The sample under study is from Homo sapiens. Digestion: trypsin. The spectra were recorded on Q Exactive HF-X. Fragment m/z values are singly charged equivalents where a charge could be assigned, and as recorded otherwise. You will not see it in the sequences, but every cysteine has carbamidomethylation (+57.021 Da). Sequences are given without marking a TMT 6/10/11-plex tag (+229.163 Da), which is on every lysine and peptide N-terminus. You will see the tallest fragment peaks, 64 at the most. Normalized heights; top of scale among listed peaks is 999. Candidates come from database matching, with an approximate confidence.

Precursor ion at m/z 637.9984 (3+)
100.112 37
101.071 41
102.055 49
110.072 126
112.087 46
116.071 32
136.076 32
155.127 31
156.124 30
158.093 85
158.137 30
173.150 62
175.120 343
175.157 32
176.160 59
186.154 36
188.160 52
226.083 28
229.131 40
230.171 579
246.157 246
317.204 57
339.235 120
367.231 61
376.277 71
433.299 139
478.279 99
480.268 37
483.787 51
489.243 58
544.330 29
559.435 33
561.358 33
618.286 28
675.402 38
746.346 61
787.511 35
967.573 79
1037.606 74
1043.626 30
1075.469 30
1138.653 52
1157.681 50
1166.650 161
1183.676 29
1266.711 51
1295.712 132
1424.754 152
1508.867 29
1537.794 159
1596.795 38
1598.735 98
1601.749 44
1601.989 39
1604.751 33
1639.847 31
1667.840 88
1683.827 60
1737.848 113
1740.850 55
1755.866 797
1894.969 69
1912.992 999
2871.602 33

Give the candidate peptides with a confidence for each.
{"SYKEAEQENEAR": "99%"}

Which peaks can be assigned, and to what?
101.071,imm(Q)
102.055,imm(E)
112.087,imm(R-NH3)
136.076,imm(Y)
158.093,y1-NH3
175.120,y1
229.131,y2-NH3
230.171,cleaved tag
246.157,y2
317.204,b1
480.268,b2
483.787,b4++
489.243,y4
618.286,y5
746.346,y6
1037.606,b5
1075.469,y9
1138.653,a6
1166.650,b6
1537.794,b9

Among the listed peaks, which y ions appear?
y1, y2, y4, y5, y6 and y9.